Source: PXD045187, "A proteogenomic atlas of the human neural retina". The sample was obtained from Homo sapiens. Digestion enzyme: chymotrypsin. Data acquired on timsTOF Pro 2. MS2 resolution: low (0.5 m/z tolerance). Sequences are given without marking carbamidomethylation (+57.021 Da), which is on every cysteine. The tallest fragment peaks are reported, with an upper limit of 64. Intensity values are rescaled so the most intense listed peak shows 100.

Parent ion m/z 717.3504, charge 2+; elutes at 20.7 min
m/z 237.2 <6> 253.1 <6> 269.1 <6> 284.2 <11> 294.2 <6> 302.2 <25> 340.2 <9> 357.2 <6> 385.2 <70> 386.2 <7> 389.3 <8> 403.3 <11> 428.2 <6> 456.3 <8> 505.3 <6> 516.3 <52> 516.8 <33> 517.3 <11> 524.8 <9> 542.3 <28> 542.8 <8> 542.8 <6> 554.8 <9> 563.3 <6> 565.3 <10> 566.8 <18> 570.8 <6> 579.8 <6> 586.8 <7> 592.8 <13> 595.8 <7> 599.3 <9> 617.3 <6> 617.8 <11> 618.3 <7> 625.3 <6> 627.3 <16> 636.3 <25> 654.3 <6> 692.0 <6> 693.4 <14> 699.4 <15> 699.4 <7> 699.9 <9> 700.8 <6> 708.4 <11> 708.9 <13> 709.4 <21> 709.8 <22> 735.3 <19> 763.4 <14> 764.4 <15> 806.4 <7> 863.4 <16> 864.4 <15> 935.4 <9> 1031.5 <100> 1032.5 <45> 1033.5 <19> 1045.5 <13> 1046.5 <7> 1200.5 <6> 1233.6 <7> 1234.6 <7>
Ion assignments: 269.1 = y2 +SY, 505.3 = y4 +HV, 735.3 = y6 +TE, 806.4 = y7 +A, 863.4 = y8 +G, 1031.5 = y10 +PA, 516.3 = y10(2+), 566.8 = y11(2+) +T, 1233.6 = y12 +T, 302.2 = b3 +SLT, 403.3 = b4 +T, 699.4 = b8, 284.2 = b3-H2O, 385.2 = b4-H2O, 708.4 = prec-H2O(2+), 1032.5 = y10 iso1
Best hit: SLTTPAGATEHVSY, probability 0.99
Mods: none; Molecular formula: C62H96N16O23; Calculated monoisotopic mass: 1432.6834 Da; Precursor error: +2.0 ppm; Cleavages seen: 8 of 13; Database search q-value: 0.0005; From protein: Microtubule-associated protein 1A (MAP1A, P78559); Organism: Homo sapiens; Cleavage: one end was not made by the enzyme